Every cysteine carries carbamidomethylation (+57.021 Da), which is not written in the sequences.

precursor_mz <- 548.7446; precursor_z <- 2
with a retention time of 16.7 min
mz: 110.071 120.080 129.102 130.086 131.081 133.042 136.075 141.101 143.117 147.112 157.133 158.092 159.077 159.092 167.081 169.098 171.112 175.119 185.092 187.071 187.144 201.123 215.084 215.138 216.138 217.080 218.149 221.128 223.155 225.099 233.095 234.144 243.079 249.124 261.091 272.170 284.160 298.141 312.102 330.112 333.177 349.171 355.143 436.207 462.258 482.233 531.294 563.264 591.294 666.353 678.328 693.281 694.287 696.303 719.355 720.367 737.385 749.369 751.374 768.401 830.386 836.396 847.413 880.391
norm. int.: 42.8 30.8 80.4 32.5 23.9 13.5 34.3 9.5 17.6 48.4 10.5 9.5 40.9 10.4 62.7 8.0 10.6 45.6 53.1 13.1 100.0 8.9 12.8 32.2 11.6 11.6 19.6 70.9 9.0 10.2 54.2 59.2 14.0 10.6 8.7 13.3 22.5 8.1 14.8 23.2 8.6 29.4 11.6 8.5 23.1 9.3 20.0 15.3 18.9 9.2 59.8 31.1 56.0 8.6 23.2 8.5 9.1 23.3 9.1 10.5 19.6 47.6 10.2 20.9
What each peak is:
* 147.112 = y1 +K
* 234.144 = y2 +S
* 349.171 = y3 +D
* 462.258 = y4 +L
* 591.294 = y5 +E
* 678.328 = y6 +S
* 749.369 = y7 +A
* 836.396 = y8 +S
* 261.091 = b2 +EM
* 129.102 = y1-H2O
* 130.086 = y1-NH3
* 243.079 = b2-H2O
* 330.112 = b3-H2O
* 233.095 = a2
Best hit: EMSASELDSK 0.99
Molecular formula: C43H73N11O20S | Theoretical neutral mass: 1095.4754 Da | Order not fixed by the main ion series: E1-M2
Probably co-isolated: TFQGVTEDAK [z=2] - y2 218.149, b2 249.124, y3 333.177, y5 563.264, y7 719.355, y8 847.413

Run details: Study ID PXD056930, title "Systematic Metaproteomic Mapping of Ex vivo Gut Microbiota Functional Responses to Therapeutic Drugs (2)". Conditions of this sample: organism: human gut metagenome; material: feces (ex vivo cultured gut microbiota). Protease used: trypsin. Setup: Orbitrap Exploris 480, HCD.